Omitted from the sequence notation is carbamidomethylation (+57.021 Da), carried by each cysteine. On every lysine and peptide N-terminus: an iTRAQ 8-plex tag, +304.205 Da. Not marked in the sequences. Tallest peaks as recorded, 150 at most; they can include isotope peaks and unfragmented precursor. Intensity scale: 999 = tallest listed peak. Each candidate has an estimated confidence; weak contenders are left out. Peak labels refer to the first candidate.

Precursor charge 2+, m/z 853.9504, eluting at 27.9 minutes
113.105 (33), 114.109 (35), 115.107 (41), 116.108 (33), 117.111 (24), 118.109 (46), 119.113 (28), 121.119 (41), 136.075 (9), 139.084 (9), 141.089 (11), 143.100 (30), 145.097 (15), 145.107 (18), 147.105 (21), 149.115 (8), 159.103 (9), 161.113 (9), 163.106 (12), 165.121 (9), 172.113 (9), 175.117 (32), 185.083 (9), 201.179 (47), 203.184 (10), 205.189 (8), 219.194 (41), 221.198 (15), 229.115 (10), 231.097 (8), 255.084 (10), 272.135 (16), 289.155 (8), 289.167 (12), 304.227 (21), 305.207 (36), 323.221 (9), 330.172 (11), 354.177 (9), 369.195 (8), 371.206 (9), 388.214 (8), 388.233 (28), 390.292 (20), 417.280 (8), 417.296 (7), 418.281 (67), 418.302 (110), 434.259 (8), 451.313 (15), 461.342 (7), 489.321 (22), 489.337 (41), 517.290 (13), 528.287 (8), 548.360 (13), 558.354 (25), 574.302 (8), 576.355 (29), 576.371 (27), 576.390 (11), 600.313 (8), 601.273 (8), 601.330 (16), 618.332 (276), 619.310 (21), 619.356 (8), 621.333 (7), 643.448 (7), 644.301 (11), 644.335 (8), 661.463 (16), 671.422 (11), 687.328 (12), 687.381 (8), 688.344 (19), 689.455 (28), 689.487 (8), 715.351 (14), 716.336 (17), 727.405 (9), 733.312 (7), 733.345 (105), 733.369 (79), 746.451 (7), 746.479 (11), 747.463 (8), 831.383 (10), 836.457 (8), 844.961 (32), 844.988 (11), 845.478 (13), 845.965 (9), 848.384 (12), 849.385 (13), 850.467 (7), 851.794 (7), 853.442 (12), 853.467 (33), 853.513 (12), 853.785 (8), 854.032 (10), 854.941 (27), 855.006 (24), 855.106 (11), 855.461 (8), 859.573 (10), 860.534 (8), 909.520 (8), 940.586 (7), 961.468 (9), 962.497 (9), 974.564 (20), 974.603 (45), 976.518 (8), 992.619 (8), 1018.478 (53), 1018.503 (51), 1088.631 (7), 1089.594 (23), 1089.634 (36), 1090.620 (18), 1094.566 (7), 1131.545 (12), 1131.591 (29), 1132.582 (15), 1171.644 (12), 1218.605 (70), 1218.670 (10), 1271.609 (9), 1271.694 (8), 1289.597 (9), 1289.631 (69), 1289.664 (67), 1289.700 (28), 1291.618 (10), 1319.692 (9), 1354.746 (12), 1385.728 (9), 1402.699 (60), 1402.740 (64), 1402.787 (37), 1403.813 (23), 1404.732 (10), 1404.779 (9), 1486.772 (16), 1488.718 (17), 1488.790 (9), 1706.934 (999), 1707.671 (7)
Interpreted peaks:
  113.105 tag reporter
  114.109 tag reporter
  115.107 tag reporter
  116.108 tag reporter
  117.111 tag reporter
  118.109 tag reporter
  119.113 tag reporter
  121.119 tag reporter
  175.117 y1
  272.135 y2-NH3
  289.167 y2
  371.206 y3-NH3
  388.233 y3
  418.302 b1
  461.342 a2
  489.337 b2
  558.354 b3-H2O
  576.371 b3
  600.313 y5-H2O
  618.332 y5
  661.463 a4
  689.455 b4
  715.351 y6-H2O
  716.336 y6-NH3
  733.345 y6
  746.479 b5
  844.961 precursor-H2O++
  848.384 y7
  849.385 y7 M+1
  859.573 b6
  961.468 y8
  974.564 b7
  1018.478 y9
  1089.594 b8
  1131.545 y10
  1218.605 y11
  1271.609 y12-H2O
  1289.631 y12
  1319.692 b10
  1706.934 precursor
Peptide: LASIGLDN(+0.98)TEVNR 0.98
Modified residues: deamidation on N8; Error: -17.0 ppm; Intensity explained: 57%; Species: Arachis hypogaea; Observed mass: 1705.886 Da; Order taken from the database: T9-E10

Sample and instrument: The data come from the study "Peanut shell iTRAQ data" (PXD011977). The sample comes from Arachis hypogaea. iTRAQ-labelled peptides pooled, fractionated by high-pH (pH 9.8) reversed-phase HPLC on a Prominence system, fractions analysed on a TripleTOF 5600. Proteins were proteolysed with trypsin. Run on TripleTOF 5600.